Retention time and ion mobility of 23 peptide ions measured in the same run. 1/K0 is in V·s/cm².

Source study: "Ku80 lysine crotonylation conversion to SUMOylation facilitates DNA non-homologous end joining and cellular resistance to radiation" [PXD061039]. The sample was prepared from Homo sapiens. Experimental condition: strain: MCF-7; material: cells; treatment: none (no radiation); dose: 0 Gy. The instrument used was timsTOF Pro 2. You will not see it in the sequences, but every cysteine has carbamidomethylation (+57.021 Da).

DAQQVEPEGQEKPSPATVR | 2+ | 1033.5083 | 10.6 min | 1.174
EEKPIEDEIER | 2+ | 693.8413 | 12.6 min | 0.980
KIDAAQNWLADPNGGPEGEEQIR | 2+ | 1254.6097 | 40.0 min | 1.266
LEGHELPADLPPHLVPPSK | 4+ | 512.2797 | 39.3 min | 0.869
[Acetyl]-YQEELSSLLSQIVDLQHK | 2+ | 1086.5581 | 74.7 min | 1.245
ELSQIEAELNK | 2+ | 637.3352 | 32.9 min | 0.948
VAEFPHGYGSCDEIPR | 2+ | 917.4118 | 27.5 min | 1.126
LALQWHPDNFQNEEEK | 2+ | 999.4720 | 37.6 min | 1.174
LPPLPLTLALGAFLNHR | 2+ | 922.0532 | 87.2 min | 1.239
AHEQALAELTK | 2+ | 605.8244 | 11.3 min | 0.915
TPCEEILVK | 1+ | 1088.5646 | 20.7 min | 1.040
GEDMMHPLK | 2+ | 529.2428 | 11.9 min | 0.866
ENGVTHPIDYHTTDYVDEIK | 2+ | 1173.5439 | 34.1 min | 1.260
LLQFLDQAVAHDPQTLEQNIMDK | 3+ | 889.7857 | 72.7 min | 1.014
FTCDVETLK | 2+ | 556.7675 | 20.5 min | 0.904
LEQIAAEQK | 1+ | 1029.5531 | 7.4 min | 1.147
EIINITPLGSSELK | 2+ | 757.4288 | 55.6 min | 1.045
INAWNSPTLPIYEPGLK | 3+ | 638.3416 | 64.9 min | 0.845
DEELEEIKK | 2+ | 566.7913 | 9.1 min | 0.898
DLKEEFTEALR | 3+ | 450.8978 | 45.5 min | 0.765
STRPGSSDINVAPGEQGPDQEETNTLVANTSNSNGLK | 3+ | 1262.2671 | 35.6 min | 1.128
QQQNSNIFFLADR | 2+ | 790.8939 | 49.6 min | 1.046
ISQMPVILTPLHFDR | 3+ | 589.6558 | 63.4 min | 0.912